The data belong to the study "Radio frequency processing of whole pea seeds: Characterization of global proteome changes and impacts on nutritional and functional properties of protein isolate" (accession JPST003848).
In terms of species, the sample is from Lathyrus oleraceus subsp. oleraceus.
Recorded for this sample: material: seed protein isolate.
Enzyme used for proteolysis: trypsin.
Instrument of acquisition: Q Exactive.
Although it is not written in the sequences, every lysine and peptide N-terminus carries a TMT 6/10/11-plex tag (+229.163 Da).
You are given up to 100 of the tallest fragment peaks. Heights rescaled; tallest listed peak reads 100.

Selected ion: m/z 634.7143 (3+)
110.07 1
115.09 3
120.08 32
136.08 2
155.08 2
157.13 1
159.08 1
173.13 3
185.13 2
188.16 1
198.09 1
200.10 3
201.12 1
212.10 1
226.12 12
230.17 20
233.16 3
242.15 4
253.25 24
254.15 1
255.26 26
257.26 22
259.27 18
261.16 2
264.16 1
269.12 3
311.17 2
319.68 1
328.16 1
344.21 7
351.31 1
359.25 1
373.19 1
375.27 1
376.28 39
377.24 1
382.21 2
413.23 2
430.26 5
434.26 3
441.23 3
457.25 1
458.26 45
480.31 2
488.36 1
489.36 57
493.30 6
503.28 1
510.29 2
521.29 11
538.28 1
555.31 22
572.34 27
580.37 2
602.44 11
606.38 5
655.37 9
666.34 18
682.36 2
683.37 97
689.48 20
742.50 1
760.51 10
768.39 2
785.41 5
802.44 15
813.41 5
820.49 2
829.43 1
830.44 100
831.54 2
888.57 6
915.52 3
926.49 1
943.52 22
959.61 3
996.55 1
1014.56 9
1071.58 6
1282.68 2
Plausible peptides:
- NNPQFLAGAASILK [99%]
Chemical formula: C81[13C]8H146N20[15N]2O23; Calculated mass: 1901.1140 Da; Precursor error: +3.7 ppm; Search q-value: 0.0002; From protein: Cupin type-1 domain-containing protein (KIW84_076090, A0A9D4VX01); Protein positions: 369-382; Neutral mass: 1901.121 Da; Stretches of unproven order: none
Identified fragments: 120.08 imm. F | 157.13 internal LA-CO | 159.08 internal AS | 173.13 internal SI-CO | 185.13 internal LA | 200.10 internal AGA | 201.12 internal SI | 212.10 internal NP | 226.12 internal PQ | 230.17 cleaved tag | 233.16 internal FL-CO | 242.15 internal LAG | 261.16 internal FL | 344.21 b1 | 359.25 y1-NH3 | 373.19 internal PQF | 376.28 y1 | 430.26 a2 | 441.23 b2-NH3 | 458.26 b2 | 480.31 y8^2+ | 489.36 y2 | 538.28 b3-NH3 | 555.31 b3 | 602.44 y3 | 655.37 a4 | 666.34 b4-NH3 | 683.37 b4 | 689.48 y4 | 742.50 y5-H2O | 760.51 y5 | 802.44 a5 | 813.41 b5-NH3 | 830.44 b5 | 831.54 y6 | 888.57 y7 | 915.52 a6 | 926.49 b6-NH3 | 943.52 b6 | 959.61 y8 | 996.55 b7-H2O | 1014.56 b7 | 1071.58 b8 | 1282.68 b11-H2O